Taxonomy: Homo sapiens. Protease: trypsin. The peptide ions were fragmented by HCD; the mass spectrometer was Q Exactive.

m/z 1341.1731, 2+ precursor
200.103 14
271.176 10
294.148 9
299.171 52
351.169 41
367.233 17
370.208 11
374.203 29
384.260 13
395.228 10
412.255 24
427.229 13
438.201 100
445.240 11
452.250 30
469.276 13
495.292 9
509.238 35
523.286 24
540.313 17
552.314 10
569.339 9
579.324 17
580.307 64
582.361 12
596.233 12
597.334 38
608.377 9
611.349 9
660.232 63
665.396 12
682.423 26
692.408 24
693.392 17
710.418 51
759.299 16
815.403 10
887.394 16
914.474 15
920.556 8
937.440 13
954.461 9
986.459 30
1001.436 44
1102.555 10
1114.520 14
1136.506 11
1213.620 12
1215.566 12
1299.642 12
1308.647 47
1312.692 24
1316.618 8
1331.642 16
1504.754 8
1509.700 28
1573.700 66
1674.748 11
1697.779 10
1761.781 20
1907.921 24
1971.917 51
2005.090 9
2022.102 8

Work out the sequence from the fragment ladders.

From precursor m/z 1341.1731 and charge 2+, the neutral mass comes to 2680.332 Da.

y-ion ladder, read starting at the C-terminus, from H2O plus a proton (19.018):
y2 294.148: +275.130 = possibly F + Q, or K + M(+15.99)
y3 351.169: +57.021 = G
y4 438.201: +87.032 = S
y5 509.238: +71.037 = A
y6 660.232: +150.994 = C(+47.98)
y7 759.299: +99.067 = V
y8 887.394: +128.095 = K
y9 1001.436: +114.042 = N
y10 1114.520: +113.084 = L/I
y11 1215.566: +101.046 = T
y12 1316.618: +101.052 = T
y14 1573.700: +257.082 = possibly C(+57.02) + P, or E + Q
y15 1674.748: +101.048 = T
y16 1761.781: +87.033 = S
y18 1971.917: +210.136 = possibly L/I + P
Beyond the last y ion, up to the whole peptide (MH+): 709.42 = an unresolved gap

b fragments, read from the N-terminus, starting with one proton (1.007):
b2 200.103: +199.096 = possibly A + Q
b3 299.171: +99.068 = V
b4 412.255: +113.084 = L/I
b5 469.276: +57.021 = G
b6 540.313: +71.037 = A
b7 597.334: +57.021 = G
b8 710.418: +113.084 = L/I
b10 920.556: +210.138 = possibly L/I + P
b? 2022.102: +1101.546 = an unresolved gap

That gives {199.096}VLGAGL{210.138}ST{257.082}TTLNKVC(+47.98)ASG{275.130}; these steps do not settle the rest. L is written for L/I.

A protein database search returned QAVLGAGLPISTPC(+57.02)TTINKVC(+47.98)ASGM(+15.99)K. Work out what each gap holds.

QA weighs 199.096, for the gap of 199.096.
PI weighs 210.137, for the gap of 210.138.
PC(+57.02) weighs 257.083, for the gap of 257.082.
M(+15.99)K weighs 275.130, for the gap of 275.130.
The peptide's calculated mass is 2680.323 Da.

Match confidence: 0.90
What each peak is:
mz,ion
438.20,y4
1573.70,y14
580.31,b7-NH3
660.23,y6
299.17,b3
1971.92,y18
710.42,b8
1001.44,y9
351.17,y3
597.33,b7
509.24,y5
452.25,b5-NH3
986.46,y18(2+)
374.20,y4-CH4SO
1509.70,y14-CH4SO
682.42,a8
692.41,b8-H2O
1907.92,y18-CH4SO
523.29,b6-NH3
412.26,b4
1761.78,y16
693.39,b8-NH3
540.31,b6
579.32,b7-H2O
887.39,y8
759.30,y7
200.10,b2
1114.52,y10
384.26,a4
937.44,y9-CH4SO
469.28,b5
596.23,y6-CH4SO
1215.57,y11
1674.75,y15
445.24,y5-CH4SO
271.18,a3
395.23,b4-NH3
1697.78,y16-CH4SO
954.46,y18-CH4SO(2+)
294.15,y2
569.34,a7
2005.09,b20-NH3
920.56,b10
1316.62,y12
2022.10,b20